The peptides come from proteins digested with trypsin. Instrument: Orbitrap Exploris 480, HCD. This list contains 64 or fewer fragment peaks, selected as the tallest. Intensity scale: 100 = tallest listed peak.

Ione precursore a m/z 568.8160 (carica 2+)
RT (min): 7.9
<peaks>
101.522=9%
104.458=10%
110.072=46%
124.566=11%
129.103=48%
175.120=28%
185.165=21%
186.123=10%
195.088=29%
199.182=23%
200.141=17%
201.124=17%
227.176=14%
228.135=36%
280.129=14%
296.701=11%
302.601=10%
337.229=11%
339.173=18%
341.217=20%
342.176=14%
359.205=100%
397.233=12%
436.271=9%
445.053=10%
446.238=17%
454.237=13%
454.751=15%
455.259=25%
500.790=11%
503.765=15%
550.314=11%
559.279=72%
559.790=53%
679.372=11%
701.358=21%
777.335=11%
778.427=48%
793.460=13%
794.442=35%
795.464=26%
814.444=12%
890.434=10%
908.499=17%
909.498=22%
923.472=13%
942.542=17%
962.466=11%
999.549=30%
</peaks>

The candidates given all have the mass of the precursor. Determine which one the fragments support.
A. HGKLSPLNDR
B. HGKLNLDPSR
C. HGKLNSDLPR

Answer B: HGKLNLDPSR. In terms of matched b and y ions, the counts are 7 for A, 10 for B and 8 for C.

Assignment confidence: confident, 99%
Identified fragments:
y3	359.205
b7	778.427
immonium H	110.072
y9	999.549
b2	195.088
y1	175.120
y6	701.358
int(LNL)	341.217
y8	942.542
y3-NH3	342.176
y7	814.444
b5	550.314
b4	436.271